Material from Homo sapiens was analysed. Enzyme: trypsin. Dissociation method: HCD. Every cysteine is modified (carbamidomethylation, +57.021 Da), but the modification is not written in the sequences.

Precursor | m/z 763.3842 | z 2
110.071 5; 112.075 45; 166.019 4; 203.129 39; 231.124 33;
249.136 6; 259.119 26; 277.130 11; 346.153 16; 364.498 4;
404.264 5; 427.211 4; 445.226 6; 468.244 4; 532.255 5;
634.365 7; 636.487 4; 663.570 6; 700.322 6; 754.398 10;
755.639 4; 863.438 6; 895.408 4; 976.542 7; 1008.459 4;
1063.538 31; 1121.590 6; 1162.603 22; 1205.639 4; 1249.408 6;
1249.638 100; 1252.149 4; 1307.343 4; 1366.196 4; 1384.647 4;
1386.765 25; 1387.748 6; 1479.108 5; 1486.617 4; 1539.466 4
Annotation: 404.264 [y3+ +TRK], 1063.538 [y9+], 1162.603 [y10+ +V], 1249.638 [y11+ +S], 277.130 [b2+ +[Acetyl]-PH], 259.119 [b2-H2O+], 346.153 [b3-H2O+], 445.226 [b4-H2O+], 532.255 [b5-H2O+], 112.075 [a1+], 249.136 [a2+], 110.071 [immonium H]
Sequences that fit:
- [Acetyl]-PHSVSLNDTETRK [90%]
Modifications: acetylation on the N-terminus; Monoisotopic mass: 1524.7532 Da; Share of listed intensity explained: 56%; Protein match: Vesicle-associated membrane protein-associated protein A (VAPA, Q9P0L0); Species: Homo sapiens; Measured neutral mass: 1524.754 Da; Order not shown by the fragments: P1-H2, S5-E10, T11-K13